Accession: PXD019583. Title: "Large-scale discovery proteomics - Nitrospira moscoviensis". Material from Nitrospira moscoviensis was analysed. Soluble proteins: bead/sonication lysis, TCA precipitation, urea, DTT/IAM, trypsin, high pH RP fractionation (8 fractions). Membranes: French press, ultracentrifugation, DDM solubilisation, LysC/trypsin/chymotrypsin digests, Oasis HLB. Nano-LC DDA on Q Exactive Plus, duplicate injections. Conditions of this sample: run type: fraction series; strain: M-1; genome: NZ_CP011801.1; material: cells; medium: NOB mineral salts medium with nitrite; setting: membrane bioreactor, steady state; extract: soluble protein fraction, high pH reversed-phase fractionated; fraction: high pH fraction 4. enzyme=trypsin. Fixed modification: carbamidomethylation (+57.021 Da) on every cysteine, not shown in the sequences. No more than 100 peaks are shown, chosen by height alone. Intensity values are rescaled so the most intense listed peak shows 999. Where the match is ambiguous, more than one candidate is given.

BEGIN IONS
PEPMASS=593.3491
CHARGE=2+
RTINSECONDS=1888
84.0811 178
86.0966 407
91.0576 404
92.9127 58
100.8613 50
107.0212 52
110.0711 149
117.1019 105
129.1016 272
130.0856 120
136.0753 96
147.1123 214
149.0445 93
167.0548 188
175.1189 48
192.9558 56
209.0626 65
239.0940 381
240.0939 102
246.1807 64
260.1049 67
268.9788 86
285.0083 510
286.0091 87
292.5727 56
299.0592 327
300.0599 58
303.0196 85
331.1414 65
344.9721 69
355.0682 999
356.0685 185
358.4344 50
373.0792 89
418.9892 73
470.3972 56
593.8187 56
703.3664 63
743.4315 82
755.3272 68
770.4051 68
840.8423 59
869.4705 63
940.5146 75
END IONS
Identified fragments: y1 +K (147.1123); y2 +V (246.1807); b7 (770.4051); b8 +V (869.4705); b9 +A (940.5146); y1-H2O (129.1016); y1-NH3 (130.0856); immonium K-NH3 (84.0811); immonium L/I (86.0966)
Possible peptides:
1) RLQDGISVAVK (confidence 90%)
Modifications: none | Calculated mass: 1184.6877 Da | Explained intensity: 22% | Cleavages seen: 4 of 10 | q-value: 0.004 | Protein match: Uncharacterized protein (NITMOv2_4842, A0A0K2GJS9) | Protein's organism: Nitrospira moscoviensis